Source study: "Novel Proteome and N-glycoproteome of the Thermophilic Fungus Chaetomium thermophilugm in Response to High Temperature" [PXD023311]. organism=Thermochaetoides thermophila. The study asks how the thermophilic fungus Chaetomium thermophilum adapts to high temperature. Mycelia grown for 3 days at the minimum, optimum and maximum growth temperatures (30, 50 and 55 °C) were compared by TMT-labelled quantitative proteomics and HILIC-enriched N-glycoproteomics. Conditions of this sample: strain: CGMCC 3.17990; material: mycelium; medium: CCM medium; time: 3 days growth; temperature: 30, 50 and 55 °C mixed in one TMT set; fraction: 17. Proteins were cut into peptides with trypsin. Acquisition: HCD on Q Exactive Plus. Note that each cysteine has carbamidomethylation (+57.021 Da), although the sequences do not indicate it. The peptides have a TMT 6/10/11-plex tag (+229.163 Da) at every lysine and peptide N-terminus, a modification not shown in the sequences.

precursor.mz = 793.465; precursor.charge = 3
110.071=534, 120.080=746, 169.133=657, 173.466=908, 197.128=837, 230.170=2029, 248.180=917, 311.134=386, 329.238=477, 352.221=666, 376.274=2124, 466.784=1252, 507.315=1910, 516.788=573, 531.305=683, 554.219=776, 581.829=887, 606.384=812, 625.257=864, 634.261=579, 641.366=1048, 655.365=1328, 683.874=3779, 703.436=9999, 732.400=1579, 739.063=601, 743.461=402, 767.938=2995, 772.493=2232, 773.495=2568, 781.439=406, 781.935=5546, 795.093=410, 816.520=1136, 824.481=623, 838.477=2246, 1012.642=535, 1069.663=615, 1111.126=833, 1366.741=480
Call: VMKDETFGPVIPVMK (confidence 0.99)
Mods: only the fixed ones
Elemental formula: C101[13C]12H187N20[15N]3O27S2
Monoisotopic mass: 2377.3722 Da
Bond coverage: 12 of 14
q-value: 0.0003
Protein's organism: Chaetomium thermophilum
Precursor neutral mass: 2377.373 Da
Order not fixed by the main ion series: M2-D4
Fragment assignments:
- 120.08: imm(F)
- 169.13: internal PV-CO
- 197.13: internal PV
- 230.17: cleaved tag
- 329.24: b1
- 352.22: y4++
- 376.27: y1
- 466.78: b4++
- 507.32: y2
- 531.31: b5++
- 581.83: b6++
- 606.38: y3
- 655.37: b7++
- 683.87: b8++
- 703.44: y4
- 732.40: b9++
- 781.94: b10++
- 816.52: y5
- 838.48: b11++
- 1012.64: y7
- 1069.66: y8
- 1366.74: b8